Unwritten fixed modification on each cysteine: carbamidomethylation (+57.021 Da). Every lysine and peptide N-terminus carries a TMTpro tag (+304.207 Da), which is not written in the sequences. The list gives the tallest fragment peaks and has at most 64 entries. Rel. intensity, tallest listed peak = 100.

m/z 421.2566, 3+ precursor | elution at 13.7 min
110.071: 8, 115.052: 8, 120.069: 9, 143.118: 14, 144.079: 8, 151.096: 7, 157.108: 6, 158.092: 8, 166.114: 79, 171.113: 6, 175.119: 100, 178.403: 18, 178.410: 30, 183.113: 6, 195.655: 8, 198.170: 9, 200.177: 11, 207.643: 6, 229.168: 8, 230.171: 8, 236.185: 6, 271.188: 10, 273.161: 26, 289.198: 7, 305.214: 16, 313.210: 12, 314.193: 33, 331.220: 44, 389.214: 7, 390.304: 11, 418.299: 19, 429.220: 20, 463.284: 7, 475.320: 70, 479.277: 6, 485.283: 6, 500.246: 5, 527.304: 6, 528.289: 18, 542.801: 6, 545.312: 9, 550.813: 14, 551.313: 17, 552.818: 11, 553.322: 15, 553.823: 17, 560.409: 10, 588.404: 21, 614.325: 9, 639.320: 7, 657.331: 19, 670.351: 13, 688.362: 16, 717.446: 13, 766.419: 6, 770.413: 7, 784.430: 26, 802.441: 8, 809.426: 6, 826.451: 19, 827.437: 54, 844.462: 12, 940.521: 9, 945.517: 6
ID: IGLEVDRR, probability 99%
Modifications: only the fixed ones
Monoisotopic mass: 1260.7475 Da
Mass error: +0.4 ppm
Intensity explained: 64%
Source protein: YTH domain-containing protein 1 (YTHDC1, Q96MU7)
Residues: 155-162
Measured neutral mass: 1260.748 Da
Peaks accounted for: y1 at 175.12 | y2²⁺ at 166.11 | b2 at 475.32 | y7-NH3 at 827.44 | y2 at 331.22 | y2-NH3 at 314.19 | y4²⁺ at 273.16 | b3 at 588.40 | y3-NH3 at 429.22 | y5-NH3 at 657.33 | b1 at 418.30 | y7-H2O at 826.45 | y4-NH3 at 528.29 | cleaved tag at 305.21 | GL-CO internal at 143.12 | b4 at 717.45 | y2-H2O at 313.21 | y7 at 844.46 | a1 at 390.30 | a3 at 560.41 | y4 at 545.31 | y1-NH3 at 158.09 | y6-NH3 at 770.41 | y4-H2O at 527.30 | GL internal at 171.11 | y1-H2O at 157.11 | EVDR internal at 500.25

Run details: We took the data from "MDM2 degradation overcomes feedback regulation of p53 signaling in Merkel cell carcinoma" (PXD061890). The biological material was derived from Homo sapiens. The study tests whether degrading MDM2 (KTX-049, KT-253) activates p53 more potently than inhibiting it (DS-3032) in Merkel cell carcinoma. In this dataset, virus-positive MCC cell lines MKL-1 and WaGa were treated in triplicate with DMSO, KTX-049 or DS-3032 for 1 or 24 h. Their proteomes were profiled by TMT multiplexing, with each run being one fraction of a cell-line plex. Digestion protease: trypsin. Acquired on Orbitrap Fusion Lumos with HCD.